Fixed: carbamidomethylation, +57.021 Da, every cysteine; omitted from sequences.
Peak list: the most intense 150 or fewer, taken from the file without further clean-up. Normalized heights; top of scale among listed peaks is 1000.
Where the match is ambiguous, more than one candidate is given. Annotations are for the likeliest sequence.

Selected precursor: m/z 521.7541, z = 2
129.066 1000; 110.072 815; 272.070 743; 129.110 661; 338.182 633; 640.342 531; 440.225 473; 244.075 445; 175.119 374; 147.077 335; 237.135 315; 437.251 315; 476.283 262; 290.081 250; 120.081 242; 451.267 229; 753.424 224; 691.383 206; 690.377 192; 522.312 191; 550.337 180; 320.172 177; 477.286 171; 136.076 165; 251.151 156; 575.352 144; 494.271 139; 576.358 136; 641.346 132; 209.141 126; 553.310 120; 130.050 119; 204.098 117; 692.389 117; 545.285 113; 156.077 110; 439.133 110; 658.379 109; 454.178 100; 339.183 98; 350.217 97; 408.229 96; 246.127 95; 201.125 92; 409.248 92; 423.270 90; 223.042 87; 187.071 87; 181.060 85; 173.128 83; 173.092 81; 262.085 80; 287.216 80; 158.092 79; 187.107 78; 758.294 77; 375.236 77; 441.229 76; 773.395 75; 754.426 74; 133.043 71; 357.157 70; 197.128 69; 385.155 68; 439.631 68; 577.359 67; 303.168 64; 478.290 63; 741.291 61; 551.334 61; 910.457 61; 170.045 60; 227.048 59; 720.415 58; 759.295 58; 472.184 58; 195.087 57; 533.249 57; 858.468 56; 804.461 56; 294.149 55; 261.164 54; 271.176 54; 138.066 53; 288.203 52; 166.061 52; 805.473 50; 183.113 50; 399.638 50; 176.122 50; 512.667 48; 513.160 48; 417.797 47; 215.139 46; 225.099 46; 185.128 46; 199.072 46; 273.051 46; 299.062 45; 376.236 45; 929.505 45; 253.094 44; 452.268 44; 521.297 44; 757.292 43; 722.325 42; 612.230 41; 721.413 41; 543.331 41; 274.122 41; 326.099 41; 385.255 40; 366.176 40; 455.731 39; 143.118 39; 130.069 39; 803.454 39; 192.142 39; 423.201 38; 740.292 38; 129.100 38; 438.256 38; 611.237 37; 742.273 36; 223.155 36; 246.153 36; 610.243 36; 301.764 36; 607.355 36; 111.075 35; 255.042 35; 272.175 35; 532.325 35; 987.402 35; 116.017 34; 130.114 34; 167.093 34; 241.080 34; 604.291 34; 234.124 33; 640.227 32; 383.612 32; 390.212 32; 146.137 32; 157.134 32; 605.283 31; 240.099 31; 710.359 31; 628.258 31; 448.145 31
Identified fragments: 147.08 is y1, 204.10 is y2, 303.17 is y3, 440.23 is y4, 553.31 is y5, 640.34 is y6, 753.42 is y7, 290.08 is b2, 129.07 is y1-H2O, 130.05 is y1-NH3, 187.07 is y2-NH3, 423.20 is y4-NH3, 272.07 is b2-H2O, 385.16 is b3-H2O, 472.18 is b4-H2O, 722.33 is b6-H2O, 262.09 is a2, 320.17 is int SIH-H2O, 338.18 is int SIH, 350.22 is int IHV, 437.25 is int SIHV, 451.27 is int ISIH, 110.07 is immonium H, 133.04 is immonium C(cam), 111.08 is immonium H isotope, 339.18 is int SIH isotope, 438.26 is int SIHV isotope, 441.23 is y4 isotope, 452.27 is int ISIH isotope, 641.35 is y6 isotope, 754.43 is y7 isotope
Shortlist:
#1 ECISIHVGQ - 0.99
Mods: only the fixed ones; Chemical formula: C43H71N13O15S; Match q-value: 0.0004; Precursor neutral mass: 1041.494 Da; Residues the ladder does not order: E1-C2

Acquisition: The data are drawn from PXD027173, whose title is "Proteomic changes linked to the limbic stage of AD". Organism: Homo sapiens. Sample details: material: brain tissue, entorhinal cortex; clinical group: Alzheimer's disease (Braak stage III-IV); extract: NAS-d3 chemical acetylation, unenriched peptides (global proteome and acetylome). Digestion of the proteins employed trypsin. The fragmentation method was HCD, and the measurements were made on Q Exactive HF.